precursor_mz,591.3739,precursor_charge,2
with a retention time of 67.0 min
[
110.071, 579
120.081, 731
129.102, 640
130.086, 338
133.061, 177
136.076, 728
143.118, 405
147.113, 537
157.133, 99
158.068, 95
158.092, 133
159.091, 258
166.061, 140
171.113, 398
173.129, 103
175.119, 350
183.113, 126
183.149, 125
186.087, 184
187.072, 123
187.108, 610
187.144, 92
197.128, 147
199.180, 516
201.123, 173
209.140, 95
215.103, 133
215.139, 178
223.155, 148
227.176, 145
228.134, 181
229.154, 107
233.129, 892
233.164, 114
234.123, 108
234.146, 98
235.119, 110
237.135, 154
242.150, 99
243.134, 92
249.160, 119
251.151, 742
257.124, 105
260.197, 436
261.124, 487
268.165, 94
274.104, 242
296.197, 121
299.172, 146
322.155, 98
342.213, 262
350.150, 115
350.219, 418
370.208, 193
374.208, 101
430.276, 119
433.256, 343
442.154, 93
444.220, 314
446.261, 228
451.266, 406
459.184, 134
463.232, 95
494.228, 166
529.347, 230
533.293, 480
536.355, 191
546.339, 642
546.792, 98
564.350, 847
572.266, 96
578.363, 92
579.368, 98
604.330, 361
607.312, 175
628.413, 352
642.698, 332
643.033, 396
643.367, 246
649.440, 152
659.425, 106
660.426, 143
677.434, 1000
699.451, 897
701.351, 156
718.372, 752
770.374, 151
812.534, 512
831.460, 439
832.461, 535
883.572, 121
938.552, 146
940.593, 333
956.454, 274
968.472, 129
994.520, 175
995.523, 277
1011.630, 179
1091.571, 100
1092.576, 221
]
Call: GLAGAIAVVAIAR
Estimated probability: 99%
Runners-up: -
Modifications: none
Precursor error: +3.4 ppm
Matched intensity: 17%
Bonds covered: 9 of 12
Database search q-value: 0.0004
Measured neutral mass: 1180.733 Da
Order not shown by the fragments: G1-L2, A10-A12
Peaks accounted for:
| m/z | ion |
|---|---|
| 143.118 | a2 |
| 158.092 | y1-NH3 |
| 171.113 | b2 |
| 175.119 | y1 |
| 242.150 | b3 |
| 299.172 | b4 |
| 342.213 | y3-NH3 |
| 370.208 | b5 |
| 430.276 | y4 |
| 529.347 | y5 |
| 628.413 | y6 |
| 699.451 | y7 |
| 812.534 | y8 |
| 883.572 | y9 |
| 940.593 | y10 |
| 1011.630 | y11 |
Looks chimeric with: IIWYIMESK (2+), giving y1 147.113, b2 227.176, y2 234.146, y4 494.228, y5 607.312, y6 770.374, y7 956.454

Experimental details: For digestion, trypsin was used. MS2 spectra: HCD, acquired on Orbitrap Exploris 480.